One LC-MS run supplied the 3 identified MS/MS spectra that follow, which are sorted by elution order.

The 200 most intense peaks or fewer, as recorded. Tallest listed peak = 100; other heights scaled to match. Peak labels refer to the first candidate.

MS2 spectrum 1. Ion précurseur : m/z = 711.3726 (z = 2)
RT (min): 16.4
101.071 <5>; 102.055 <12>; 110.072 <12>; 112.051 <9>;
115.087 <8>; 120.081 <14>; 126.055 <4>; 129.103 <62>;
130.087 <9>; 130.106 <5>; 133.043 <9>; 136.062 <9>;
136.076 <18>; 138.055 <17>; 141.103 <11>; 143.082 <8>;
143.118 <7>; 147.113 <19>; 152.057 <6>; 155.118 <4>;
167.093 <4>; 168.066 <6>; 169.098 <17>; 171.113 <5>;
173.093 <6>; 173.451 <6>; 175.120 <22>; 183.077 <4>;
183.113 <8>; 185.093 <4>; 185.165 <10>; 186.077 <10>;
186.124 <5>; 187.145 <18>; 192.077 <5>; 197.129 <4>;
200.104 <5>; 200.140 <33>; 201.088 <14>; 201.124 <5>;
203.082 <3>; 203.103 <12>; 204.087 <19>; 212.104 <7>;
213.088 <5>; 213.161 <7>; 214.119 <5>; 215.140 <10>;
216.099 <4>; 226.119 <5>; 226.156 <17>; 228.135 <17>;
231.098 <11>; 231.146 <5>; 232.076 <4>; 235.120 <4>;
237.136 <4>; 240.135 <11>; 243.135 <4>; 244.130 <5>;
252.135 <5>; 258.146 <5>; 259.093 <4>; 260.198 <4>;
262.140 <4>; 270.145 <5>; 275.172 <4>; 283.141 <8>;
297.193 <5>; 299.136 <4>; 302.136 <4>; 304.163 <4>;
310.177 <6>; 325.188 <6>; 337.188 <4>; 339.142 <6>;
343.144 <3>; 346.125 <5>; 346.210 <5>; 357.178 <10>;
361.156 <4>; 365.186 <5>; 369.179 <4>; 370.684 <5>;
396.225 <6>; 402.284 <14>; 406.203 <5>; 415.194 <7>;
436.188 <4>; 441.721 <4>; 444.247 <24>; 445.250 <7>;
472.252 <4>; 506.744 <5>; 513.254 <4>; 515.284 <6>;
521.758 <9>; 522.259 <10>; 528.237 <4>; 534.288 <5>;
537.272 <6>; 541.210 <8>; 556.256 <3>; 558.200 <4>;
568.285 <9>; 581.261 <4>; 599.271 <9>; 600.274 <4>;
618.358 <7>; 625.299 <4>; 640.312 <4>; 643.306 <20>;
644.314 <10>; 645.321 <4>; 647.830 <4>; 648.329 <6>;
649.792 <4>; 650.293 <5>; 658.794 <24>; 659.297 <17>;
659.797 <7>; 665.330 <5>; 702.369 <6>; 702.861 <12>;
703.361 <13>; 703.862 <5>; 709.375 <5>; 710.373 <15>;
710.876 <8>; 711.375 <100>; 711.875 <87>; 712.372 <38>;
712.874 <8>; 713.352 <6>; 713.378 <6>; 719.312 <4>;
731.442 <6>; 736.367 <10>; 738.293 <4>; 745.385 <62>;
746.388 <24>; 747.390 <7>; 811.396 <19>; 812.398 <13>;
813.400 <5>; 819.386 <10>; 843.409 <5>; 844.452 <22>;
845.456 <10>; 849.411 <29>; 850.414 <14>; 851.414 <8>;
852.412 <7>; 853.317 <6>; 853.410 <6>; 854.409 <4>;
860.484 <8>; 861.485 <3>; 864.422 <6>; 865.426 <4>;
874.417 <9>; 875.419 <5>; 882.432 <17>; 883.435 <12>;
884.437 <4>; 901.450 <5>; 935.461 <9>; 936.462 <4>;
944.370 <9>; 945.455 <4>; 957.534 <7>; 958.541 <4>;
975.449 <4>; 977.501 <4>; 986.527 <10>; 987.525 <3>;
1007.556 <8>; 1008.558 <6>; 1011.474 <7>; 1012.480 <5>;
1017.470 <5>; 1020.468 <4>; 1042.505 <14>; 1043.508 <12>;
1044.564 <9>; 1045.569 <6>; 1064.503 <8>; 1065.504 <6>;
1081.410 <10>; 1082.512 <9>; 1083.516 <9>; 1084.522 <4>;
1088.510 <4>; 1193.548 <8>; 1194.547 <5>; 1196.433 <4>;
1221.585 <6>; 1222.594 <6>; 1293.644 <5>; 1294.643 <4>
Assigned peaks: 175.12: y1 +R | 402.28: y3 +KV | 618.36: y5 +TD | 731.44: y6 +I | 860.48: y7 +E | 1007.56: y8 +F | 1293.64: y11 +GND | 186.12: b2 +KG | 415.19: b4 +ND | 1020.47: b9 | 169.10: b2-NH3 | 283.14: b3-NH3 | 702.37: prec-H2O(2+) | 702.86: prec-NH3(2+) | 711.38: prec(2+) | 102.06: imm. E | 120.08: imm. F | 703.36: prec-NH3(2+) isotope | 703.86: prec-NH3(2+) 2nd isotope | 711.88: prec(2+) isotope | 712.37: prec(2+) 2nd isotope | 712.87: prec(2+) 3rd isotope | 861.49: y7 isotope | 1008.56: y8 isotope | 1294.64: y11 isotope
Suggested sequence: KGNDFEITDKVR, probability 0.90
Monoisotopic mass: 1420.7310 Da | Cleavages seen: 8 of 11 | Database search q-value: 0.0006

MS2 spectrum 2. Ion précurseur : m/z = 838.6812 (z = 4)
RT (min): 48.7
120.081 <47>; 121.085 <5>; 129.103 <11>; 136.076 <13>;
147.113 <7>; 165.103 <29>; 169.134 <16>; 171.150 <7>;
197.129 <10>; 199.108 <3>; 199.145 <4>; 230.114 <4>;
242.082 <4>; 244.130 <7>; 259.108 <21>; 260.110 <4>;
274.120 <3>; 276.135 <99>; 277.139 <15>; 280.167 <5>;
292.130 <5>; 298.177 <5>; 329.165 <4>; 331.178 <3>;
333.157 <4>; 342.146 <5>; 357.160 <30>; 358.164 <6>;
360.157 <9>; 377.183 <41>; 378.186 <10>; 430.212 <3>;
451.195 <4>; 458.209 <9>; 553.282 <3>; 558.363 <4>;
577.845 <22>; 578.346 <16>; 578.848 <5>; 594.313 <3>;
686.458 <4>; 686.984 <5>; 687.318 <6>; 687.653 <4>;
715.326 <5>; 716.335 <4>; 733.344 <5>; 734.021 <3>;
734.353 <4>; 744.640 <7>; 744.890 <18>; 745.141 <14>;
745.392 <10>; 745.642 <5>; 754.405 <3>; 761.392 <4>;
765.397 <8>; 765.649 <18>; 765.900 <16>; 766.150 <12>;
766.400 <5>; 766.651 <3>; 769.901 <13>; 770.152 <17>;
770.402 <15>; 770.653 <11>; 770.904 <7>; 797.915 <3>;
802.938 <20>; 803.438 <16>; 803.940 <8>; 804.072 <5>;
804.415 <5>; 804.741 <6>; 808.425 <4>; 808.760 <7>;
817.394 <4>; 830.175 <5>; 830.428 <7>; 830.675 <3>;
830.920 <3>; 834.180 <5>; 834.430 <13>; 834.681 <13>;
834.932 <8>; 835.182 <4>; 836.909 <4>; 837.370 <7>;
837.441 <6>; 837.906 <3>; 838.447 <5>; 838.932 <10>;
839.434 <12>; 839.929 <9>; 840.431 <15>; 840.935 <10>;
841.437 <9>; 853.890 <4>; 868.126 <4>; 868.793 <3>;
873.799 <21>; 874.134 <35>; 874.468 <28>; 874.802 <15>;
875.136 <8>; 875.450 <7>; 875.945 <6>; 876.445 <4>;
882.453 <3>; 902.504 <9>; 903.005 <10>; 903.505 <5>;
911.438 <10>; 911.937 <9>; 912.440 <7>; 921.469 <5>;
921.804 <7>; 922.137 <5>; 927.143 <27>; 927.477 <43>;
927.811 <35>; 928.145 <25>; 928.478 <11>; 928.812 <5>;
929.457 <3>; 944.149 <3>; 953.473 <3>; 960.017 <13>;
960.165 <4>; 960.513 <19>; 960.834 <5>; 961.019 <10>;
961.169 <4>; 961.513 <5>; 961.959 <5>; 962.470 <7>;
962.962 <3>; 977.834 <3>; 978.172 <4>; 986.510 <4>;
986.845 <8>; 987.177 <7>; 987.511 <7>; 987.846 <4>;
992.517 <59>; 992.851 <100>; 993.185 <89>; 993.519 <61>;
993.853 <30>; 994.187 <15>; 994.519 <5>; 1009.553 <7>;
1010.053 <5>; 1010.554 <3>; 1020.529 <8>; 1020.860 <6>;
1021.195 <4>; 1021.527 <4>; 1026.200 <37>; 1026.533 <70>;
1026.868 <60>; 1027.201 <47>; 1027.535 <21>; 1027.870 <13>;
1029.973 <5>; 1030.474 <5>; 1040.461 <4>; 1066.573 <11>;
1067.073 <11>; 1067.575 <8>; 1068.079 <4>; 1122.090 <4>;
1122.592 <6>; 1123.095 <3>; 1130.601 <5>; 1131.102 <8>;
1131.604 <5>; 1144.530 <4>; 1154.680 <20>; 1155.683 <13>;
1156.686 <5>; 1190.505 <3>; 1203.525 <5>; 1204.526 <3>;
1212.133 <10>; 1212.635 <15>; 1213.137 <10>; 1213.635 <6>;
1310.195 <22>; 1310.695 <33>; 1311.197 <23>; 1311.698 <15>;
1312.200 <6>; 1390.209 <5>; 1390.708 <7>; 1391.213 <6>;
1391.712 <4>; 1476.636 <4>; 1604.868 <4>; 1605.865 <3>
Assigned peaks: 147.11: y1 +K | 558.36: y5 | 686.46: y6 +K | 1154.68: y10 | 577.85: y10(2+) | 754.41: y13(2+) +HTD | 1604.87: y14 +P | 802.94: y14(2+) | 902.50: y16(2+) +AK | 960.02: y17(2+) +D | 1009.55: y18(2+) +V | 1066.57: y19(2+) +N | 1130.60: y20(2+) +Q | 1212.13: y21(2+) +Y | 808.43: y21(3+) | 1310.20: y23(2+) +PV | 873.80: y23(3+) | 1390.21: y24(2+) +C(+57.02) | 927.14: y24(3+) | 960.17: y25(3+) +V | 992.52: y26(3+) +P | 744.64: y26(4+) | 1026.20: y27(3+) +T | 769.90: y27(4+) | 276.14: b2 +FQ | 377.18: b3 +T | 929.46: b8 | 129.10: y1-H2O | 1122.09: y20-NH3(2+) | 259.11: b2-NH3 | 360.16: b3-NH3 | 715.33: b6-H2O | 911.44: b8-H2O | 834.18: prec-H2O(4+) | 834.43: prec-NH3(4+) | 169.13: internal PV-CO | 197.13: internal PV | 199.11: internal TP | 230.11: internal QT | 280.17: internal TPV-H2O | 292.13: internal YQ | 298.18: internal TPV | 357.16: internal PVC(+57.02) | 451.20: internal PHTD | 458.21: internal TPVC(+57.02) | 553.28: internal PVC(+57.02)PV | 120.08: imm. F | 136.08: imm. Y | 121.09: imm. F isotope | 260.11: b2-NH3 isotope | 277.14: b2 isotope | 358.16: internal PVC(+57.02) isotope | 378.19: b3 isotope | 578.35: y10(2+) isotope | 578.85: y10(2+) 2nd isotope | 716.34: b6-H2O isotope | 744.89: y26(4+) isotope | 745.14: y26(4+) 2nd isotope | 745.39: y26(4+) 3rd isotope | 770.15: y27(4+) isotope | 770.40: y27(4+) 2nd isotope | 770.65: y27(4+) 3rd isotope | 803.44: y14(2+) isotope | 803.94: y14(2+) 2nd isotope | 808.76: y21(3+) isotope | 834.68: prec-NH3(4+) isotope | 834.93: prec-NH3(4+) 2nd isotope | 835.18: prec-NH3(4+) 3rd isotope | 874.13: y23(3+) isotope | 874.47: y23(3+) 2nd isotope | 874.80: y23(3+) 3rd isotope | 903.01: y16(2+) isotope | 903.51: y16(2+) 2nd isotope | 912.44: b8-H2O isotope | 927.48: y24(3+) isotope | 927.81: y24(3+) 2nd isotope | 928.15: y24(3+) 3rd isotope | 960.51: y17(2+) isotope | 961.02: y17(2+) 2nd isotope | 961.51: y17(2+) 3rd isotope | 992.85: y26(3+) isotope | 993.19: y26(3+) 2nd isotope | 993.52: y26(3+) 3rd isotope | 1010.05: y18(2+) isotope | 1010.55: y18(2+) 2nd isotope | 1026.53: y27(3+) isotope | 1026.87: y27(3+) 2nd isotope | 1027.20: y27(3+) 3rd isotope | 1067.07: y19(2+) isotope | 1067.58: y19(2+) 2nd isotope | 1068.08: y19(2+) 3rd isotope | 1122.59: y20-NH3(2+) isotope | 1123.10: y20-NH3(2+) 2nd isotope | 1131.10: y20(2+) isotope | 1131.60: y20(2+) 2nd isotope | 1155.68: y10 isotope | 1156.69: y10 2nd isotope | 1212.64: y21(2+) isotope | 1213.14: y21(2+) 2nd isotope | 1213.64: y21(2+) 3rd isotope | 1310.70: y23(2+) isotope | 1311.20: y23(2+) 2nd isotope | 1311.70: y23(2+) 3rd isotope | 1390.71: y24(2+) isotope | 1391.21: y24(2+) 2nd isotope | 1391.71: y24(2+) 3rd isotope | 1605.87: y14 isotope
Suggested sequence: FQTPVC(+57.02)PVYQNVDAKPHTDPEEIKANLIK, probability 0.99
Monoisotopic mass: 3350.6969 Da | Cleavages seen: 17 of 28 | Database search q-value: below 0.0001

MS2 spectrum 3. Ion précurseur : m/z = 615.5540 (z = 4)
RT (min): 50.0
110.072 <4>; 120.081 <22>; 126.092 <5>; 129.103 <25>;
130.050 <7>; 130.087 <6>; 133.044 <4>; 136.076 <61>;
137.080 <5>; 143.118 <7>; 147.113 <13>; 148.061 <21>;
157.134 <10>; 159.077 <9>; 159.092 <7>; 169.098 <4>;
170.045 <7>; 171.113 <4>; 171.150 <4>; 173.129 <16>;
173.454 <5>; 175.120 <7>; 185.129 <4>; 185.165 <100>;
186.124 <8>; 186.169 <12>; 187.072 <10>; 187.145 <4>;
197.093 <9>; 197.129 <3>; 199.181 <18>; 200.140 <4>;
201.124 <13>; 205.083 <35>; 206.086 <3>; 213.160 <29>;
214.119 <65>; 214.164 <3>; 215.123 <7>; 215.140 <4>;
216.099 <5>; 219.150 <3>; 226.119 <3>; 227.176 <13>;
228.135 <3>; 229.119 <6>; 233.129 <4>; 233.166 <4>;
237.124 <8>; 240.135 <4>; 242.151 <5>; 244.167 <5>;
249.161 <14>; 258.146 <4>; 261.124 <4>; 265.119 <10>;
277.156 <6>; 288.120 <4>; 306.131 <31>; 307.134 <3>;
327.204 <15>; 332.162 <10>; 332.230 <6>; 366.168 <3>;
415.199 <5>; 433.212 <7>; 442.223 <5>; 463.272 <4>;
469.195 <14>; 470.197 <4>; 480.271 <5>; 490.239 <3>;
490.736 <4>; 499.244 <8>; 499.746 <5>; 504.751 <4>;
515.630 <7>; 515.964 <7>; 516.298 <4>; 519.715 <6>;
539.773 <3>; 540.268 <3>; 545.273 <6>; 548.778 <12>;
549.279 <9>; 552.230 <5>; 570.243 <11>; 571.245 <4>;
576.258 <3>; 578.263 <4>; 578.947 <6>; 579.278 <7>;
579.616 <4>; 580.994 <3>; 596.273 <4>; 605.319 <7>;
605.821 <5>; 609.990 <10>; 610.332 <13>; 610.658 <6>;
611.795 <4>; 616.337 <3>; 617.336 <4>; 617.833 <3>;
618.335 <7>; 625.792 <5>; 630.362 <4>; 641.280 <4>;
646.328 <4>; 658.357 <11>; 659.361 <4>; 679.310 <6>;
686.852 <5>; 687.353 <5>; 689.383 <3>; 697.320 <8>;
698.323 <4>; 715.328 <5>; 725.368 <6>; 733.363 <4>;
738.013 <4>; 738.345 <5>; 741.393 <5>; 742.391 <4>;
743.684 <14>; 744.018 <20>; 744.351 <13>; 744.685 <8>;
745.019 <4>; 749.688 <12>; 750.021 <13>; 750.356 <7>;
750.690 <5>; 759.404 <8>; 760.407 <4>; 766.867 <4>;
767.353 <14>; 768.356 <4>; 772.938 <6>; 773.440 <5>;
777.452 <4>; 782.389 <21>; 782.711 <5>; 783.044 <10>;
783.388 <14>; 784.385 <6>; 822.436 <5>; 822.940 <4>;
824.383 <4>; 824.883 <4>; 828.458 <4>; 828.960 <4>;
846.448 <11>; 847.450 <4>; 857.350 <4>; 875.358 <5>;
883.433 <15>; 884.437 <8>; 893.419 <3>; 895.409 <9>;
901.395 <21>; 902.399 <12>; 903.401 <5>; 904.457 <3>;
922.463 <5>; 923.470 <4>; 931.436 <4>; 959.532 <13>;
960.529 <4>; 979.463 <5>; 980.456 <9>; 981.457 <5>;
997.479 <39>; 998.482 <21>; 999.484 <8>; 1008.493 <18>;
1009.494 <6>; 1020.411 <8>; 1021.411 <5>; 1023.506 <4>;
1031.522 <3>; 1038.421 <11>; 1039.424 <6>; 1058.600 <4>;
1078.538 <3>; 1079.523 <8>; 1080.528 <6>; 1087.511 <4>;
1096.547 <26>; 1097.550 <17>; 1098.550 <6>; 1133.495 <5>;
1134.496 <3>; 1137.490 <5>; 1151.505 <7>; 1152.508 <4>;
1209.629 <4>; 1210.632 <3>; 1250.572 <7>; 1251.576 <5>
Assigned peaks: 147.11: y1 +K | 332.23: y3 +GK | 463.27: y4 +M | 725.37: y6 +DF | 782.39: y7 +G | 883.43: y8 +T | 442.22: y8(2+) | 997.48: y9 +N | 499.24: y9(2+) | 1096.55: y10 +V | 548.78: y10(2+) | 1209.63: y11 +I | 605.32: y11(2+) | 686.85: y12(2+) +Y | 766.87: y13(2+) +C(+57.02) | 824.38: y14(2+) +D | 749.69: y19(3+) | 782.71: y20(3+) +V | 213.16: b2 +LV | 1087.51: b9 | 1250.57: b10 +Y | 625.79: b10(2+) | 129.10: y1-H2O | 130.09: y1-NH3 | 979.46: y9-H2O | 980.46: y9-NH3 | 490.24: y9-H2O(2+) | 490.74: y9-NH3(2+) | 1078.54: y10-H2O | 1079.52: y10-NH3 | 539.77: y10-H2O(2+) | 185.17: a2 | 327.20: internal IVN | 120.08: imm. F | 133.04: imm. C(cam) | 136.08: imm. Y | 137.08: imm. Y isotope | 186.17: a2 isotope | 214.16: b2 isotope | 499.75: y9(2+) isotope | 549.28: y10(2+) isotope | 605.82: y11(2+) isotope | 687.35: y12(2+) isotope | 750.02: y19(3+) isotope | 750.36: y19(3+) 2nd isotope | 750.69: y19(3+) 3rd isotope | 783.04: y20(3+) isotope | 783.39: y7 isotope | 784.39: y7 2nd isotope | 824.88: y14(2+) isotope | 884.44: y8 isotope | 981.46: y9-NH3 isotope | 998.48: y9 isotope | 999.48: y9 2nd isotope | 1080.53: y10-NH3 isotope | 1097.55: y10 isotope | 1098.55: y10 2nd isotope | 1210.63: y11 isotope | 1251.58: b10 isotope
Suggested sequence: LVEEKNVDC(+57.02)YIVNTGDFMGKK, probability 0.99
Monoisotopic mass: 2458.1872 Da | Cleavages seen: 14 of 20 | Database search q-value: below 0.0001

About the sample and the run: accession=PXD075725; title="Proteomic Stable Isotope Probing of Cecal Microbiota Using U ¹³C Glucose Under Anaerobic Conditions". Experimental condition: organism: mouse cecal microbiota; treatment: 100% U-13C glucose labelling; medium: deoxygenated M9 medium with 0.3 g/L sodium thioglycolate; setting: anaerobic incubation. Digestion: trypsin. Fragmentation was carried out by HCD, with Orbitrap Fusion Lumos as the instrument.